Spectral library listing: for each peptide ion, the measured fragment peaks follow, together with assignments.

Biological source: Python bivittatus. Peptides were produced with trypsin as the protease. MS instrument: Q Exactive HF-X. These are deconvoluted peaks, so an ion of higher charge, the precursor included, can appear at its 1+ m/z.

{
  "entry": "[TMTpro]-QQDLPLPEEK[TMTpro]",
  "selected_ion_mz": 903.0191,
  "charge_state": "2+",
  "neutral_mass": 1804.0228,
  "masses": [110.072, 175.119, 179.170, 230.170, 232.177, 233.180, 305.214, 322.241, 323.225, 356.146, 385.256, 388.288, 405.278, 433.273, 451.320, 533.337, 561.331, 577.295, 580.363, 645.323, 646.322, 652.340, 659.333, 675.356, 676.359, 709.406, 761.448, 770.434, 788.445, 789.443, 805.456, 806.458, 838.441, 843.457, 855.459, 856.459, 887.500, 894.014, 919.543, 971.587, 974.561, 999.580, 1016.595, 1129.679, 1225.675, 1244.705, 1354.726, 1372.764, 1454.761, 1500.822, 1567.846, 1572.854, 1575.863, 1626.874, 1631.881, 1643.892, 1647.906, 1680.925, 1770.982, 1788.009, 1805.030, 1809.974, 1866.998, 1981.040],
  "heights": [9, 2, 2, 15, 4, 9, 12, 2, 4, 3, 6, 3, 6, 26, 22, 2, 9, 2, 14, 2, 4, 2, 2, 2, 82, 3, 10, 3, 4, 54, 2, 100, 2, 2, 2, 5, 2, 3, 7, 9, 2, 40, 57, 18, 4, 4, 7, 4, 4, 2, 7, 2, 2, 4, 5, 34, 32, 3, 9, 6, 82, 2, 2, 5],
  "ion": ["", "", "", "", "", "", "intact tag", "", "", "PEE internal", "", "", "a1", "b1", "y1", "a2", "b2", "", "y2", "", "", "", "b3-17", "", "b3", "y3", "a4", "", "y4-18", "b4", "", "y4", "", "", "", "", "", "prec-18^2+", "y5", "a6", "", "b6", "y6", "y7", "b8", "y8", "b9", "y9", "", "", "", "", "", "", "", "", "", "", "", "", "prec", "", "", ""]
}
Chance of being right: 0.99

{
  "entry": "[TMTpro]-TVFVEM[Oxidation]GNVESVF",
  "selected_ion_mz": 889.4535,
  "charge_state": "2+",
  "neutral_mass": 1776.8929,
  "masses": [120.081, 159.113, 166.086, 172.072, 186.124, 187.108, 199.071, 205.064, 214.119, 226.119, 229.118, 259.075, 265.154, 271.140, 274.085, 277.085, 291.112, 298.139, 316.096, 316.150, 319.107, 334.106, 373.154, 376.154, 385.118, 406.262, 418.175, 430.139, 431.123, 448.150, 477.335, 484.186, 487.319, 502.196, 505.330, 529.207, 530.190, 547.218, 624.404, 626.339, 652.399, 723.472, 751.467, 852.516, 880.510, 963.548, 1009.537, 1020.570, 1027.545, 1084.567, 1089.589, 1106.616, 1116.596, 1134.611, 1153.588, 1188.658, 1198.609, 1233.680, 1279.663, 1297.677, 1362.722, 1409.693, 1414.718, 1478.714],
  "heights": [6, 11, 6, 5, 5, 7, 5, 6, 4, 4, 7, 12, 4, 4, 4, 13, 4, 10, 4, 3, 12, 4, 3, 4, 6, 14, 4, 6, 3, 4, 3, 4, 3, 4, 29, 4, 3, 5, 6, 3, 67, 9, 100, 3, 85, 6, 4, 3, 27, 13, 10, 8, 3, 19, 8, 4, 20, 20, 5, 38, 3, 3, 3, 3],
  "ion": ["immonium F", "SV-28 internal", "y1", "GN internal", "NV-28 internal", "SV internal", "", "M[Oxidation]G internal", "NV internal", "", "VE internal", "EM[Oxidation]-18 internal", "y2", "GNV internal", "", "EM[Oxidation] internal", "", "VES-18 internal", "EM[Oxidation]G-18 internal", "VES internal", "M[Oxidation]GN internal", "EM[Oxidation]G internal", "", "VEM[Oxidation] internal", "", "b1", "M[Oxidation]GNV internal", "", "", "EM[Oxidation]GN internal", "a2", "", "b2-18", "", "b2", "", "", "", "a3", "", "b3", "a4", "b4", "a5", "b5", "b6-64", "b6-18", "b7-64", "b6", "b7", "", "", "", "b8-64", "", "", "b8", "b9-64", "b9-18", "b9", "b10-64", "b10-17", "", ""]
}
Chance of being right: 0.99

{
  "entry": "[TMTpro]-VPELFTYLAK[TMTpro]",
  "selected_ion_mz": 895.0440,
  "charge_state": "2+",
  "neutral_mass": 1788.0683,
  "masses": [110.072, 120.081, 136.076, 175.119, 199.108, 212.103, 227.103, 228.134, 230.170, 232.177, 233.180, 248.194, 304.230, 305.214, 323.225, 340.187, 376.288, 388.288, 403.280, 404.283, 451.320, 459.261, 487.255, 498.340, 522.357, 526.335, 532.324, 570.292, 588.304, 630.379, 635.441, 639.419, 715.467, 733.355, 743.463, 751.366, 752.502, 758.416, 798.505, 835.540, 836.457, 853.551, 864.452, 890.531, 899.553, 973.565, 990.609, 991.578, 1046.620, 1136.634, 1154.641, 1159.705, 1225.663, 1228.671, 1230.683, 1267.728, 1338.767, 1349.769, 1367.788, 1385.801, 1505.896, 1627.939, 1632.955, 1789.077],
  "heights": [9, 4, 3, 3, 2, 4, 8, 2, 13, 2, 5, 2, 4, 29, 9, 10, 46, 4, 3, 100, 29, 2, 3, 3, 23, 8, 2, 3, 3, 10, 17, 6, 2, 4, 8, 5, 4, 2, 13, 5, 2, 3, 3, 6, 13, 4, 2, 5, 8, 4, 6, 5, 6, 2, 3, 5, 3, 4, 3, 35, 4, 11, 21, 30],
  "ion": ["", "immonium F", "immonium Y", "", "PE-28 internal", "", "PE internal", "", "", "", "", "", "", "intact tag", "", "PEL internal", "a1", "", "", "b1", "y1", "", "PELF internal", "", "y2", "", "", "", "PELFT internal", "b3", "y3", "", "a4", "", "b4", "PELFTY internal", "", "", "y4", "", "", "", "", "b5", "y5", "b6-18", "", "b6", "y6", "b7-18", "b7", "y7", "", "", "", "b8", "b9", "", "y9-18", "y9", "", "", "", "prec"]
}
Chance of being right: 0.99

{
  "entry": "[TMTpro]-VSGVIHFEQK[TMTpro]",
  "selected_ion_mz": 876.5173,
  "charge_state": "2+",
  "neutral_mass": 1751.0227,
  "masses": [110.072, 124.087, 138.055, 175.119, 209.855, 230.170, 232.177, 233.180, 305.214, 323.225, 362.237, 376.288, 388.288, 404.283, 406.263, 416.262, 418.298, 451.320, 491.315, 493.276, 537.303, 538.306, 548.339, 579.380, 619.410, 621.336, 647.405, 708.422, 720.403, 729.390, 734.420, 760.489, 763.421, 764.393, 805.445, 831.413, 844.501, 848.512, 855.491, 869.552, 871.481, 897.549, 992.549, 1023.492, 1044.620, 1105.636, 1173.660, 1261.723, 1271.722, 1301.717, 1319.736, 1348.754, 1371.787, 1519.860, 1522.870, 1573.882, 1576.894, 1579.899, 1590.896, 1595.917, 1596.764, 1734.017, 1752.035, 2471.326],
  "heights": [10, 4, 3, 8, 3, 17, 4, 9, 15, 10, 2, 5, 3, 16, 6, 8, 4, 19, 3, 2, 4, 4, 5, 7, 7, 3, 19, 8, 2, 11, 9, 18, 8, 5, 3, 3, 3, 3, 16, 4, 4, 13, 20, 4, 6, 7, 7, 3, 3, 7, 3, 8, 5, 3, 3, 4, 5, 3, 37, 56, 21, 6, 100, 9],
  "ion": ["immonium H", "", "", "", "", "", "", "", "intact tag", "", "", "a1", "", "b1", "", "", "", "y1", "b2", "", "", "", "b3", "y2", "a4", "", "b4", "y3", "", "", "", "b5", "", "", "", "", "", "", "y4", "a6", "", "b6", "y5", "", "b7", "y6", "b8", "y8", "", "b9", "", "y9", "", "", "", "", "", "", "", "", "", "", "prec", ""]
}
Chance of being right: 0.99